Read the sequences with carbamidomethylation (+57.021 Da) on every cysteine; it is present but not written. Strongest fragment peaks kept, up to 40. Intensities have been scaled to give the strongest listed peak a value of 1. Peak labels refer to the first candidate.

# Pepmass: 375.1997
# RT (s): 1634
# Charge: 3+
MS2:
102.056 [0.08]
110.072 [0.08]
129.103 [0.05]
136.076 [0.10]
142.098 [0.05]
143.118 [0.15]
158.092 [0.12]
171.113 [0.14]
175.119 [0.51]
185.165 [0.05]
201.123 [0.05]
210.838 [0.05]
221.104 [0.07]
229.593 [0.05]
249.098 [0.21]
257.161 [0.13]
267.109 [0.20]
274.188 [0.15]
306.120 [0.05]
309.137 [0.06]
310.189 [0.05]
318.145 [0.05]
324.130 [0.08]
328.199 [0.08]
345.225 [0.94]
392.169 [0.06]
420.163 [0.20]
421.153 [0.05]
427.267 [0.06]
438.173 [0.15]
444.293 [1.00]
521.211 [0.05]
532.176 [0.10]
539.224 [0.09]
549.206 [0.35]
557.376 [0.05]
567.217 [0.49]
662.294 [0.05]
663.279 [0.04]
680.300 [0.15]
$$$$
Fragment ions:
- a_1, 102.06
- imm. H, 110.07
- internal VA-28, 143.12
- y_1-17, 158.09
- internal VA, 171.11
- y_1, 175.12
- b_2-18, 249.10
- y_2-17, 257.16
- b_2, 267.11
- y_2, 274.19
- b_3-18, 306.12
- b_3, 324.13
- y_3-17, 328.20
- y_3, 345.23
- b_4-18, 420.16
- y_4-17, 427.27
- b_4, 438.17
- y_4, 444.29
- a_5, 539.22
- b_5-18, 549.21
- y_5, 557.38
- b_5, 567.22
- b_6-18, 662.29
- b_6-17, 663.28
- b_6, 680.30
What it could be:
1. EHGNELVAVR [99%]
Chemical formula: C47H78N16O16 | Intensity explained: 86% | Backbone bonds with an ion: 8 of 9 | From protein: Glutamine--fructose-6-phosphate aminotransferase [isomerizing] (glmS, Q18CK9) | Location: 166-175 | Taxon: Clostridioides difficile | Precursor neutral mass: 1122.577 Da

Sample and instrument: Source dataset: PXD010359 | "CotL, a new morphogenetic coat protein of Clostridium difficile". This sample is of Clostridioides difficile 630 origin. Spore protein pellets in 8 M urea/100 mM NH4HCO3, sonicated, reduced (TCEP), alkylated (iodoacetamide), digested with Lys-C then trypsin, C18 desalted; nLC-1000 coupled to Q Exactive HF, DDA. The protein sample was treated with trypsin for digestion. Setup: Q Exactive HF, HCD.